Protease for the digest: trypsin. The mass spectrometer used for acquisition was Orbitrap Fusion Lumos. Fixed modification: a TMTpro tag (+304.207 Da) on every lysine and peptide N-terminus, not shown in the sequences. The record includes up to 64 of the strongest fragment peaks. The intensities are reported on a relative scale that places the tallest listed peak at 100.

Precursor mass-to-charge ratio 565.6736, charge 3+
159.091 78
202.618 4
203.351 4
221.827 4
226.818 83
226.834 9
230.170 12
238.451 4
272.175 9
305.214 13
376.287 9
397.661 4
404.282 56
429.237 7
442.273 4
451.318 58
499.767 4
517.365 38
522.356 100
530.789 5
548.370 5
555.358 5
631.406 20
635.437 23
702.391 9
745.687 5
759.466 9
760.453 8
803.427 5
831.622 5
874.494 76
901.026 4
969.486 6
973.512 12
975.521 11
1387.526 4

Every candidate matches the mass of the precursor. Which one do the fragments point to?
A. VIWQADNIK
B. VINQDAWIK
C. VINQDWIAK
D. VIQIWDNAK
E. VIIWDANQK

The answer is VINQDWIAK, option C.

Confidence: very strong, 99%
Ion assignments: 159.091 (imm(W)), 305.214 (cleaved tag), 376.287 (a1), 404.282 (b1), 451.318 (y1), 517.365 (b2), 522.356 (y2), 631.406 (b3), 635.437 (y3), 759.466 (b4), 874.494 (b5)